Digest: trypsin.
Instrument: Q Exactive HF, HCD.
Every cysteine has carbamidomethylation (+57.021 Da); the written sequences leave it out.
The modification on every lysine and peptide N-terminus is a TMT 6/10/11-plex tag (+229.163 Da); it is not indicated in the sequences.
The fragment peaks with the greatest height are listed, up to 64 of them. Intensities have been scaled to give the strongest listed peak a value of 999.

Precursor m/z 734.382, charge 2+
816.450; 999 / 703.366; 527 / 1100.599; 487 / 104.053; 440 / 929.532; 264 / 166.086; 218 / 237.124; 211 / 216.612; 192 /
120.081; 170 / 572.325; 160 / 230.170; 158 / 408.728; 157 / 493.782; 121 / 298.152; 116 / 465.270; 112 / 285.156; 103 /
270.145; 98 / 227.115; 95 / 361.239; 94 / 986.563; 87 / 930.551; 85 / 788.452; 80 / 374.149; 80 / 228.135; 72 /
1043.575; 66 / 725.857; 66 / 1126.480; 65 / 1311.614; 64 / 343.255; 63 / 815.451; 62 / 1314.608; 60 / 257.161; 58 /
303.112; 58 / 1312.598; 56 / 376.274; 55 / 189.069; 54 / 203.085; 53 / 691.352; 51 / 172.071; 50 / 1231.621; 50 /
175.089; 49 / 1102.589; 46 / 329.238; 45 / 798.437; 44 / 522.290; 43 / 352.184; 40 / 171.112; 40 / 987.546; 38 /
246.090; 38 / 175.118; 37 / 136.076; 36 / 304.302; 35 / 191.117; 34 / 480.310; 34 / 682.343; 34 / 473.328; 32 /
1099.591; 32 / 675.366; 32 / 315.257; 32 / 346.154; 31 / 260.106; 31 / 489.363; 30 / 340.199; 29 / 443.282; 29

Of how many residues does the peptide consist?
Residues: 12.

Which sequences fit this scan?
- VNEMIIGGGMAF	confident, 99%

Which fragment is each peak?
b(5): 816.450
b(4): 703.366
b(9): 1100.599
imm(M): 104.053
b(6): 929.532
y(1): 166.086
y(2): 237.124
imm(F): 120.081
b(3): 572.325
cleaved tag: 230.170
internal IGGG: 285.156
b(7): 986.563
a(5): 788.452
internal IGG: 228.135
b(8): 1043.575
internal GGGM: 303.112
internal GM: 189.069
internal MA: 203.085
internal GGG: 172.071
internal MA-CO: 175.089
b(1): 329.238
b(5)-H2O: 798.437
internal IG: 171.112
internal GGM: 246.090
a(4): 675.366
internal GMA: 260.106
b(2): 443.282